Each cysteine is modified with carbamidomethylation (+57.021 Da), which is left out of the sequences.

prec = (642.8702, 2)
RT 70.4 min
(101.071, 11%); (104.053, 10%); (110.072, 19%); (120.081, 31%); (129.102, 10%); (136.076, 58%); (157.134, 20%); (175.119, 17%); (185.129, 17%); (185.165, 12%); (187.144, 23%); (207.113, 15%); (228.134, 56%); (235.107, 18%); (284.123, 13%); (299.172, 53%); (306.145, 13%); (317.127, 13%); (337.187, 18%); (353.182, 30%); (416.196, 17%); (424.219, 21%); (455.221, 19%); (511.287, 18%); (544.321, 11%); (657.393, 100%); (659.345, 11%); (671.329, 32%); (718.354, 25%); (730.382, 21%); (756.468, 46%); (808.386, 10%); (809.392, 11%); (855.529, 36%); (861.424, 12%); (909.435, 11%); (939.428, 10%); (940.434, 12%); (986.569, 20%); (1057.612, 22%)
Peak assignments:
657.393 y7
756.468 y8 +V
855.529 y9 +V
986.569 y10 +M
1057.612 y11 +A
228.134 b2 +IN
299.172 b3 +A
129.102 y1-18
317.127 int. NAM
416.196 int. NAMV
511.287 int. PGSGLV
104.053 Imm-M
Rank 1: INAMVVPGSGLVK
Confidence: 0.90
Mods: none
Chemical formula: C57H101N15O16S
Error: -1.0 ppm
Bonds covered: 5 of 12
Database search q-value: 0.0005
Source protein: 3-isopropylmalate dehydratase large subunit (leuC, A0ABX6EH57)
Location: 375-387
Measured neutral mass: 1283.726 Da

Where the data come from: The sample under study is from Methylocystis hydrogenophila. Sample conditions: strain: SC2; material: cells. Digestion protease: trypsin. The spectra were recorded on Q Exactive.